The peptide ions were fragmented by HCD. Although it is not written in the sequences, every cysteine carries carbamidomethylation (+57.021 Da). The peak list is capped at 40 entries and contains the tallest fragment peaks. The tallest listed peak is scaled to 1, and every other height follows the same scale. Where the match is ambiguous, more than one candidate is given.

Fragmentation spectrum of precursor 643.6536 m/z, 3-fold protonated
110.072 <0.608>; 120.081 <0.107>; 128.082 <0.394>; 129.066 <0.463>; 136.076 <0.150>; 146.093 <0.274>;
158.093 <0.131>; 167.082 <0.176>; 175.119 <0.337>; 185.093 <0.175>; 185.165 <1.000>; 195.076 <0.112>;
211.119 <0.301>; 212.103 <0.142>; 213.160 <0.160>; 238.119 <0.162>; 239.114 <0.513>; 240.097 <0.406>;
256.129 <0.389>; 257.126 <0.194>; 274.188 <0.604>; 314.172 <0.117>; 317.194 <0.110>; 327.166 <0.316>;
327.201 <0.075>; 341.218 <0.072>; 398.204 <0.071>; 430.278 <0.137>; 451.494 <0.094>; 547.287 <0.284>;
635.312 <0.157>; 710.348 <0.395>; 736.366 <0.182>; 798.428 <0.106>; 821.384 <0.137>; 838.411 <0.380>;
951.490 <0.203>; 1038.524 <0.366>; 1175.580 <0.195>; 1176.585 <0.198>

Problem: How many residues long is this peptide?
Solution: 17 amino acid residues.

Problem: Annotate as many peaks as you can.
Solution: {"175.12": "y1 +R", "274.19": "y2 +V", "547.29": "y5 +SGE", "710.35": "y6 +Y", "838.41": "y7 +Q", "951.49": "y8 +I", "1038.52": "y9 +S", "1175.58": "y10 +H", "257.13": "b2 +QQ", "158.09": "y1-NH3", "821.38": "y7-NH3", "239.11": "b2-H2O", "240.10": "b2-NH3", "736.37": "b7-H2O", "167.08": "internal-PS-H2O", "185.09": "internal-PS", "238.12": "internal-PSA-H2O", "256.13": "internal-PSA", "314.17": "internal-ALE", "635.31": "internal-PSALEH", "110.07": "immonium H", "136.08": "immonium Y", "1176.59": "y10 M+1"}

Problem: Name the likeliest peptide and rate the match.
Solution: QQPSALEHSIQYSGEVR [0.99]